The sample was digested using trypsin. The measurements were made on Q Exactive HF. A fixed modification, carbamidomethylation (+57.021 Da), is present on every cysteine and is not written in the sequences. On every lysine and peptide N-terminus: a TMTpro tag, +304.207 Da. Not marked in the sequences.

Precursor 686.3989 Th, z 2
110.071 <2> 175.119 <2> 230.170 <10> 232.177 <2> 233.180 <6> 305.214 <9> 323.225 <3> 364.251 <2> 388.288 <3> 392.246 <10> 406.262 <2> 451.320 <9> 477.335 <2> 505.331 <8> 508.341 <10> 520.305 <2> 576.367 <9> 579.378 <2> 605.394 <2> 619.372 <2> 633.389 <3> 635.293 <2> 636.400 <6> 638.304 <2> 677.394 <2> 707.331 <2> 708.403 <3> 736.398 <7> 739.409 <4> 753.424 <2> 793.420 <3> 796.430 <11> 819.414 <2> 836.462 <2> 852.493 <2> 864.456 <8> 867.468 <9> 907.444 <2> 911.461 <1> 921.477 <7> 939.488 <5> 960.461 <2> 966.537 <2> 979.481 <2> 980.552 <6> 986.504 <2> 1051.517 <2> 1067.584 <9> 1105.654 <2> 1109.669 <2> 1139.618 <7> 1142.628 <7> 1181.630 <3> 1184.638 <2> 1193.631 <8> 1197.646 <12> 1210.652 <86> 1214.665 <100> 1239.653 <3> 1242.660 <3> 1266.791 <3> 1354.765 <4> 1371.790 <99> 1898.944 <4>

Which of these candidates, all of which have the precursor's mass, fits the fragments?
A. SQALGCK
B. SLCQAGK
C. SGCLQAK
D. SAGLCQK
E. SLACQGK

Candidate E.

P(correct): 99%
Labelled peaks: 451.320 [y1], 508.341 [y2], 636.400 [y3], 796.430 [y4], 867.468 [y5], 980.552 [y6], 392.246 [b1], 505.331 [b2], 576.367 [b3], 736.398 [b4], 864.456 [b5], 921.477 [b6], 619.372 [y3-NH3], 364.251 [a1], 477.335 [a2], 708.403 [a4], 836.462 [a5], 677.394 [prec-H2O 2+], 1371.790 [prec], 305.214 [cleaved tag]